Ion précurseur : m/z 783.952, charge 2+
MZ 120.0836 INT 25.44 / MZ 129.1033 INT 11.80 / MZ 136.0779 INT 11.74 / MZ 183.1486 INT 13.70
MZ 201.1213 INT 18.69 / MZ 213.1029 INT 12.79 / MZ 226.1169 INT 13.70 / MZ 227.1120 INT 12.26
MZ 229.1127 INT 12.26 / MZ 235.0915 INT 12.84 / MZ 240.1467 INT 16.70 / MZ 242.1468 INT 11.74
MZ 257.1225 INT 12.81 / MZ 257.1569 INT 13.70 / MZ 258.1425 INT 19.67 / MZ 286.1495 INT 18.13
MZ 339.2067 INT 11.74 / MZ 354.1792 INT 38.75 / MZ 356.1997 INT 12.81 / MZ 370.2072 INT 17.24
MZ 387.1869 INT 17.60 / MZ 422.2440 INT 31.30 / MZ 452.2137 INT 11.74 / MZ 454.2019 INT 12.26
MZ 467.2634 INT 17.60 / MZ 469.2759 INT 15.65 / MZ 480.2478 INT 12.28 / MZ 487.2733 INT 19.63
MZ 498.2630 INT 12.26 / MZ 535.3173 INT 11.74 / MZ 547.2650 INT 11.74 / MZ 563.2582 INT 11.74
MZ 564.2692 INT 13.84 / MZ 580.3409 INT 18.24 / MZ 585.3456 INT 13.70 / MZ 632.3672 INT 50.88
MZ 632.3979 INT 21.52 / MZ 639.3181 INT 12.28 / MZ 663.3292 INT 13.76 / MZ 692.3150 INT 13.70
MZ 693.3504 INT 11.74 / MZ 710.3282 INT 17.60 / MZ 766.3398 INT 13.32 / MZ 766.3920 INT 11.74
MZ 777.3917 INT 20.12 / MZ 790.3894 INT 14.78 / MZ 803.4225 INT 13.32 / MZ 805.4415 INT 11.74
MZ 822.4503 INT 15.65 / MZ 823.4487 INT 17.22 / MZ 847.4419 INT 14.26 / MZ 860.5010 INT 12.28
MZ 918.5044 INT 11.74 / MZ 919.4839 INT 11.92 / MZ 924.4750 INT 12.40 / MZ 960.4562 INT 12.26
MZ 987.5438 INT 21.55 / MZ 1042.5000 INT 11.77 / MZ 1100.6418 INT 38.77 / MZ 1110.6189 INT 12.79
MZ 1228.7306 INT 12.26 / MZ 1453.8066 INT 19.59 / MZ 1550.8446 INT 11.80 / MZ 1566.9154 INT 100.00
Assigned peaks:
422.2440  y3 +FQK
535.3173  y4 +I
632.3672  y5 +P
987.5438  y8 +QNL
1100.6418  y9 +I
1453.8066  y12 +PQQ
339.2067  b3 +LPQ
467.2634  b4 +Q
580.3409  b5 +I
822.4503  b7 +QN
129.1033  y1-H2O
258.1425  y2-NH3
918.5044  b8-NH3
183.1486  a2
370.2072  internal QQI
469.2759  internal IQNL
498.2630  internal QQIQ
120.0836  F immonium
Sequence: LPQQIQNLPIFQK, 0.99
PTMs: none | Elemental formula: C73H119N19O19 | Theoretical neutral mass: 1565.8930 Da | Intensity explained: 33% | Precursor neutral mass: 1565.889 Da | Stretches of unproven order: P2-Q3, Q6-N7, F11-K13

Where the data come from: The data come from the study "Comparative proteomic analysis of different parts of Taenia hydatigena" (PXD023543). In terms of species, the sample is from Taenia hydatigena. Cyst parts ground in liquid nitrogen with protease inhibitors, centrifuged, filtered; SDS-PAGE, gel bands in-gel digested; nanoLC-MS/MS on LTQ Orbitrap Velos, DDA top 8, HCD; Mascot search against Taenia solium database, iBAQ label-free quantification. The digesting enzyme was trypsin.